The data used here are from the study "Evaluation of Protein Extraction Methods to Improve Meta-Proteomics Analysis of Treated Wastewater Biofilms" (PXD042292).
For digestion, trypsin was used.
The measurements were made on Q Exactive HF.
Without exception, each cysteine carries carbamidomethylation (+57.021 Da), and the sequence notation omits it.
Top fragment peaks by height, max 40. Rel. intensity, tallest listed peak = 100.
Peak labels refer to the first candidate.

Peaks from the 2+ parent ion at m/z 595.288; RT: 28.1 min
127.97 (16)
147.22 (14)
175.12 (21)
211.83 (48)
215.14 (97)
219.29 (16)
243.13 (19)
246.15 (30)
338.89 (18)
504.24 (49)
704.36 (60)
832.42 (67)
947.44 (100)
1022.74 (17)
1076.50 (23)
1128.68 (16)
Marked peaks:
mz,ion
175.12,y1
246.15,y2
504.24,y4
704.36,y6
832.42,y8
947.44,y9
1076.50,y10
243.13,b2
215.14,a2
Sequences that fit:
1. LEDGATVEEAR: secure, 99%
Calculated monoisotopic mass: 1188.5622 Da
Matched intensity: 76%
Bonds covered: 7 of 10
From protein: Elongation factor Ts (tsf, S7WCZ7)
Protein positions: 116-126
Taxon: Acinetobacter junii